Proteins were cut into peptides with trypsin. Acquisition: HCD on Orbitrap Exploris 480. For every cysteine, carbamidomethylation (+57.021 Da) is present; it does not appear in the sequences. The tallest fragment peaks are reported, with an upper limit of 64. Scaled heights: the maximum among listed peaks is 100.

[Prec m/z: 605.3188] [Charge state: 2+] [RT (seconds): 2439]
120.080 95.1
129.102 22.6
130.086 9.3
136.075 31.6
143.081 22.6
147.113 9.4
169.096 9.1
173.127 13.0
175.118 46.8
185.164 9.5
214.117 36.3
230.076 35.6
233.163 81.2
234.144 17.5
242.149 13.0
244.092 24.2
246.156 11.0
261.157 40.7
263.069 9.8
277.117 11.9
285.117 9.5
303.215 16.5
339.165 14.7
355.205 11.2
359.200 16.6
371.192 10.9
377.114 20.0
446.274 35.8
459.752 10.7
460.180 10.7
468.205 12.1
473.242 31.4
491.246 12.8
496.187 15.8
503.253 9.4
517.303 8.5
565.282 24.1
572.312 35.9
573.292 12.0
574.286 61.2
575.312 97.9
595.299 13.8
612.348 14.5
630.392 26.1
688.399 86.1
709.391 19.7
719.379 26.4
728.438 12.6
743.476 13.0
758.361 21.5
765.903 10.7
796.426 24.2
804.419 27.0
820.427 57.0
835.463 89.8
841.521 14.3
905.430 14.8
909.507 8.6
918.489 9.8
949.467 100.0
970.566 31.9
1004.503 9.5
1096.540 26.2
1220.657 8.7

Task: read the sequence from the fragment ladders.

With m/z 605.3188 and charge 2+, the precursor has a neutral mass of 1208.623 Da.

With water plus a proton (19.018) as the starting point, the y ladder from the C-terminus reads:
y1 175.118: +156.100 = R
y3 359.200: +184.082 = a gap that may be P + S (this step gives no order)
y4 473.242: +114.042 = N
y5 572.312: +99.070 = V
y6 719.379: +147.067 = F
y7 820.427: +101.048 = T
y8 949.467: +129.040 = E
y9 1096.540: +147.073 = F
Whole peptide (MH+) minus the last y ion: 113.09 = L/I

The b series is read from the N-terminus and starts from a proton (1.007):
b2 261.157: +260.150 = a gap that may be F + L/I (this step gives no order)
b4 491.246: +230.089 = a gap that may be E + T, or M + V (this step gives no order)

What the steps support is LFETFVN[gap 184.082]R; they leave the rest open. I and L are not distinguished.

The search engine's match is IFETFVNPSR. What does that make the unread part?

184.082 = PS (calculated 184.085)
Calculated mass 1208.619 Da; observed 1208.623 Da.

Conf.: almost certain
Peaks accounted for:
- F immonium, 120.080
- y1, 175.118
- a2, 233.163
- b2, 261.157
- y3, 359.200
- y4, 473.242
- b4, 491.246
- y5, 572.312
- y6, 719.379
- y7, 820.427
- y8, 949.467
- y9, 1096.540